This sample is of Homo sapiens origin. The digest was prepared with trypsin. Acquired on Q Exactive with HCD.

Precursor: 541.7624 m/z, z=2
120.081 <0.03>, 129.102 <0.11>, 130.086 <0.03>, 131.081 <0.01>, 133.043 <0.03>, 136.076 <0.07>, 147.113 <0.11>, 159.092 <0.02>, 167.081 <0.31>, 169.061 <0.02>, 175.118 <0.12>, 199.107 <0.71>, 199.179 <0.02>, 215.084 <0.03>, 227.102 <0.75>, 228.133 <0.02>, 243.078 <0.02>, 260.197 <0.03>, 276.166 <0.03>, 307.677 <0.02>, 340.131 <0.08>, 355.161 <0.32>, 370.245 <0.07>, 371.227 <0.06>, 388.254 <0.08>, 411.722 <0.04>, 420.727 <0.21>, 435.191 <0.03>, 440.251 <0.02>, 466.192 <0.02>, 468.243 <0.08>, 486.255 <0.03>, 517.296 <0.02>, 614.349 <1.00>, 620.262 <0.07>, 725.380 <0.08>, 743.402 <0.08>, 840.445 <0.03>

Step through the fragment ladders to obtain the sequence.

The precursor at m/z 541.7624 with charge 2+ has a neutral mass of 1081.510 Da.

y ladder from the C-terminus, baseline water + proton = 19.018:
y1 147.113: +128.095 = K
y2 260.197: +113.084 = L/I
y3 388.254: +128.057 = Q
y4 517.296: +129.042 = E
y5 614.349: +97.053 = P
y6 743.402: +129.053 = E
y7 840.445: +97.043 = P
The last y ion falls 242.07 short of MH+, which corresponds to a gap that this step does not resolve

In the b series, reading runs from the N-terminus and begins at a proton (1.007):
b ion 243.078: +242.071 = a gap that this step does not resolve
b ion 340.131: +97.053 = P

Putting the steps together: [242.071 Da]PEPEQLK. This is not a full sequence. Each L may be isoleucine.

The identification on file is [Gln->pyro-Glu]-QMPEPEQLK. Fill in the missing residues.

[Gln->pyro-Glu]-QM accounts for the 242.071 gap (calc. 242.073).
The whole peptide comes to 1081.511 Da, against 1081.510 measured.

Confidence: 99%
Assignments: 129.102 y1-H2O, 130.086 y1-NH3, 147.113 y1, 199.107 internal-PE-CO, 215.084 a2, 227.102 internal-PE, 243.078 b2, 260.197 y2, 307.677 y5++, 340.131 b3, 355.161 internal-PEQ, 370.245 y3-H2O, 371.227 y3-NH3, 388.254 y3, 411.722 y7-H2O++, 420.727 y7++, 468.243 internal-PEQL, 517.296 y4, 614.349 y5, 725.380 y6-H2O, 743.402 y6, 840.445 y7